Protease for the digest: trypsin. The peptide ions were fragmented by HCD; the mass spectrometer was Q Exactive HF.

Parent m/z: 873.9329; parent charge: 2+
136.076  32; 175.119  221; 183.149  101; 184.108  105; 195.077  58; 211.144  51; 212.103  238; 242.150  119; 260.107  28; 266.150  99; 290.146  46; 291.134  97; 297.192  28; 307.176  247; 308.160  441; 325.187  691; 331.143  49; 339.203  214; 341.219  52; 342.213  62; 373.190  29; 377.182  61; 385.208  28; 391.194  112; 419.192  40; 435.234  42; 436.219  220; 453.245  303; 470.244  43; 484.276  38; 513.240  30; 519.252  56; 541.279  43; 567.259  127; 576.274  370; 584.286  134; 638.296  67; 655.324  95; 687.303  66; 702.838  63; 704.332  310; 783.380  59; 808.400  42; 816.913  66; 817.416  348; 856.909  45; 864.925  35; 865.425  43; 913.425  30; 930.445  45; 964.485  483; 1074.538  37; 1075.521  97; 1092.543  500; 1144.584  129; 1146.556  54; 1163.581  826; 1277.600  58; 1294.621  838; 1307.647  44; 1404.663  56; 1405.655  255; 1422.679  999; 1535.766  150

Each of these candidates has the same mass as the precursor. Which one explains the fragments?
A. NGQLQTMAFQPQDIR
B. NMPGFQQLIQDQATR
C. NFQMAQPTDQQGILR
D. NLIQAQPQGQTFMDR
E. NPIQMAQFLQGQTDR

Answer: E

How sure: secure
Fragment annotation:
175.12: y1 +R
290.15: y2 +D
391.19: y3 +T
519.25: y4 +Q
576.27: y5 +G
704.33: y6 +Q
817.42: y7 +L
964.49: y8 +F
1092.54: y9 +Q
1163.58: y10 +A
1294.62: y11 +M
1422.68: y12 +Q
1535.77: y13 +I
816.91: y14^2 +P
212.10: b2 +NP
325.19: b3 +I
453.25: b4 +Q
584.29: b5 +M
655.32: b6 +A
783.38: b7 +Q
930.45: b8 +F
687.30: y6-NH3
1074.54: y9-H2O
1075.52: y9-NH3
1146.56: y10-NH3
1277.60: y11-NH3
1404.66: y12-H2O
1405.66: y12-NH3
702.84: y12-H2O^2
808.40: y14-NH3^2
195.08: b2-NH3
307.18: b3-H2O
308.16: b3-NH3
435.23: b4-H2O
436.22: b4-NH3
567.26: b5-NH3
638.30: b6-NH3
913.43: b8-NH3
184.11: a2
297.19: a3
864.93: p-H2O^2
865.43: p-NH3^2
183.15: internal PI-CO
211.14: internal PI
242.15: internal IQ
260.11: internal QM
331.14: internal QMA
339.20: internal PIQ
373.19: internal IQM
470.24: internal PIQM
541.28: internal PIQMA